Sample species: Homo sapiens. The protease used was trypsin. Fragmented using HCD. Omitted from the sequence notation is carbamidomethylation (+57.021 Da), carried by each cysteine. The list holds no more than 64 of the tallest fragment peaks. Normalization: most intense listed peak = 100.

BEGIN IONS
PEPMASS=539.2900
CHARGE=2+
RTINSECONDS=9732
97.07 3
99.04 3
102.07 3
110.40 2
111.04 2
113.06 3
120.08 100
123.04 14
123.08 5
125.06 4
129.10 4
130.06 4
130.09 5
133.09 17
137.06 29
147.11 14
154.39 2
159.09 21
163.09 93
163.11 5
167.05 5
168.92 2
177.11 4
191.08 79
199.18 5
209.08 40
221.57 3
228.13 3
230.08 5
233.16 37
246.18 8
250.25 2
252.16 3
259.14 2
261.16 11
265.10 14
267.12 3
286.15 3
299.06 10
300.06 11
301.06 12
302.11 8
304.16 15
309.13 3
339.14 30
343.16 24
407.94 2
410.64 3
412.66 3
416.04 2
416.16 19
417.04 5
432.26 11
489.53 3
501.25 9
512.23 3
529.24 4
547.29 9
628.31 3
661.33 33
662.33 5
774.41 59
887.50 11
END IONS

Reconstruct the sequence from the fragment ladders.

The precursor has m/z 539.2900 and charge 2+, which gives a neutral mass of 1076.565 Da.

y ladder (C-terminus first), start = water + proton (19.018):
y1 147.11: +128.09 = K
y2 246.18: +99.07 = V
y3 432.26: +186.08 = W
y4 547.29: +115.03 = D
y5 661.33: +114.04 = N
y6 774.41: +113.08 = L/I
y7 887.50: +113.09 = L/I
Mass difference, last y ion to MH+: 190.07 = F with the terminal +43.01

Starting from a proton (1.007), the b series reads from the N-terminus:
b1 191.08: +190.07 = F with the terminal +43.01
b2 304.16: +113.08 = L/I

The matching sequence is (+43.01)-FIINDWVK, which has a calculated mass of 1076.565 Da. The ladders do not distinguish L from I.

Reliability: 0.99
Matched peaks:
mz,ion
120.08,imm(F)
129.10,y1-H2O
130.09,y1-NH3
147.11,y1
159.09,imm(W)
163.09,a1
191.08,b1
228.13,int. IN
230.08,int. ND
246.18,y2
286.15,b2-H2O
302.11,int. DW
304.16,b2
343.16,int. IND
416.16,int. NDW
432.26,y3
529.24,int. INDW
547.29,y4
628.31,b5-H2O
661.33,y5
774.41,y6
887.50,y7